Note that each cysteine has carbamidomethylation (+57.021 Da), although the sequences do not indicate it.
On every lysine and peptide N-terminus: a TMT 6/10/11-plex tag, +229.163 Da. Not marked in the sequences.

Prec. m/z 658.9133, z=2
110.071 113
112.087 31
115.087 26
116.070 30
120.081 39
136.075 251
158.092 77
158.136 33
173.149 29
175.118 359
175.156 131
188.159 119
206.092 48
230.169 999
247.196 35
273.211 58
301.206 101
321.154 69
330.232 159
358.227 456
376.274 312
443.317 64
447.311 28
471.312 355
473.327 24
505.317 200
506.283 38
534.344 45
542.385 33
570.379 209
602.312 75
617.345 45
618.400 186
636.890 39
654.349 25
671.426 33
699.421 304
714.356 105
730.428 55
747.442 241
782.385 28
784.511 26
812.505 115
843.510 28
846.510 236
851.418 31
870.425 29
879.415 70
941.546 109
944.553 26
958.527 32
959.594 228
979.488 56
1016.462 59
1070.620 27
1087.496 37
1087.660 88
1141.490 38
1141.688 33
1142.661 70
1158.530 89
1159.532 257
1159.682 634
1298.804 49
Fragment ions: 376.274 y1+, 505.317 y2+, 618.400 y3+, 747.442 y4+, 846.510 y5+, 959.594 y6+, 358.227 b1+, 471.312 b2+, 570.379 b3+, 699.421 b4+, 812.505 b5+, 941.546 b6+, 330.232 a1+, 443.317 a2+, 542.385 a3+, 671.426 a4+, 784.511 a5+, 230.169 cleaved tag
What it could be:
* QLVELEK - 50%
* QIVEIEK - 50%

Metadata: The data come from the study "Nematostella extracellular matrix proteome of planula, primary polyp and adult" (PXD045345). The sample derives from Nematostella vectensis. The proteins had been digested by trypsin. Source instrument: Q Exactive.